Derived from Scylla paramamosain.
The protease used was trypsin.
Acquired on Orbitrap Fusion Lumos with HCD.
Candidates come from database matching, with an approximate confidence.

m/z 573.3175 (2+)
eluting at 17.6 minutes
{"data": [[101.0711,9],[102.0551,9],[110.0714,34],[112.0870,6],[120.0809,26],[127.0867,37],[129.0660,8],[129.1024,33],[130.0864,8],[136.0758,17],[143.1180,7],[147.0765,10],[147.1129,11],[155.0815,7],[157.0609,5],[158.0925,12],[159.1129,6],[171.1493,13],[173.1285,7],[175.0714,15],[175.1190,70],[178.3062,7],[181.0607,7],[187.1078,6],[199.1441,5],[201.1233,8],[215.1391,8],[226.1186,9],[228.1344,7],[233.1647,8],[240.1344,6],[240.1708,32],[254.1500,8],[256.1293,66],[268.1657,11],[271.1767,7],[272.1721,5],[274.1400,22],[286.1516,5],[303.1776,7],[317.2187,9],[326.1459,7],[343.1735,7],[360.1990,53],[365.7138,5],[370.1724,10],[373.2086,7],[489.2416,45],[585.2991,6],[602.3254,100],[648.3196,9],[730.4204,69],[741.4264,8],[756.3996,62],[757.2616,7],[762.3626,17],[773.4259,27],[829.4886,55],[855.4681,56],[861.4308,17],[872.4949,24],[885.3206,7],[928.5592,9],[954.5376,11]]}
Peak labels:
175.1190: y1
303.1776: y2
360.1990: y3
489.2416: y4
602.3254: y5
773.4259: y6
872.4949: y7
175.0714: b2
274.1400: b3
373.2086: b4
158.0925: y1-17
286.1516: y2-17
343.1735: y3-17
585.2991: y5-17
756.3996: y6-17
855.4681: y7-17
954.5376: y8-17
157.0609: b2-18
256.1293: b3-18
147.0765: a2
159.1129: internal SV-28
171.1493: internal VV-28
187.1078: internal SV
199.1441: internal VV
271.1767: internal VK(carb)
101.0711: Q immonium
102.0551: E immonium
112.0870: R-17 immonium
Best hit: SSVVK(carb)LEGQR (0.90)
Intensity explained: 55% | Bonds covered: 8 of 9 | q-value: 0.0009 | Protein: Myosin motor domain-containing protein (O3P69_018921, A0AAW0SHC1) | Organism: Scylla paramamosain | Observed mass: 1144.620 Da | Residues whose order the peaks leave open: none